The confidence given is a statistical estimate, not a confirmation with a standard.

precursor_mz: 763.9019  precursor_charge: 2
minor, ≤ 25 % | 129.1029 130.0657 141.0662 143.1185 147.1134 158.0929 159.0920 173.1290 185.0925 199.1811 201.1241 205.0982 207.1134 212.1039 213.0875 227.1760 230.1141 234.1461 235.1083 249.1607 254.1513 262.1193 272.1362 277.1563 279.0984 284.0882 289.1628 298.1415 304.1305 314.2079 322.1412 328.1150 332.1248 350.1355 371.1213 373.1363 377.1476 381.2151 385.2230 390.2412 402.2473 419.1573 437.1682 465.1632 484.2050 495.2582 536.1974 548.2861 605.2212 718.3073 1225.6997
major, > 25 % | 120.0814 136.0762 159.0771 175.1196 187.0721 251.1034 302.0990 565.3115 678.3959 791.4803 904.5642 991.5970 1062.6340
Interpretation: DADYASILLYLNR
Confidence in the match: almost certain
Mods: none
Chemical formula: C69H107N17O22
Cleavages seen: 11 of 12
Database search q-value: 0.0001
Ions assigned: 136.0762: immonium Y | 158.0929: y1-NH3 | 159.0771: a2 | 173.1290: internal SI-CO | 175.1196: y1 | 187.0721: b2 | 199.1811: internal IL-CO | 201.1241: internal SI | 207.1134: internal YA-CO | 227.1760: internal IL | 235.1083: internal YA | 249.1607: internal LY-CO | 251.1034: internal DY-CO | 272.1362: y2-NH3 | 277.1563: internal LY | 279.0984: internal DY | 284.0882: b3-H2O | 289.1628: y2 | 302.0990: b3 | 304.1305: internal YAS-H2O | 314.2079: internal SIL | 322.1412: internal YAS | 350.1355: internal ADY | 385.2230: y3-NH3 | 390.2412: internal LLY | 402.2473: y3 | 437.1682: a4 | 465.1632: b4 | 536.1974: b5 | 548.2861: y4-NH3 | 565.3115: y4 | 605.2212: b6-H2O | 678.3959: y5 | 718.3073: b7-H2O | 791.4803: y6 | 904.5642: y7 | 991.5970: y8 | 1062.6340: y9 | 1225.6997: y10

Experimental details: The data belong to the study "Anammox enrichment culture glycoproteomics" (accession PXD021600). Species listed for the study: Candidatus Kuenenia stuttgartensis and Candidatus Brocadia sapporoensis. Cleaved with trypsin. MS/MS on Q Exactive, fragmentation by HCD.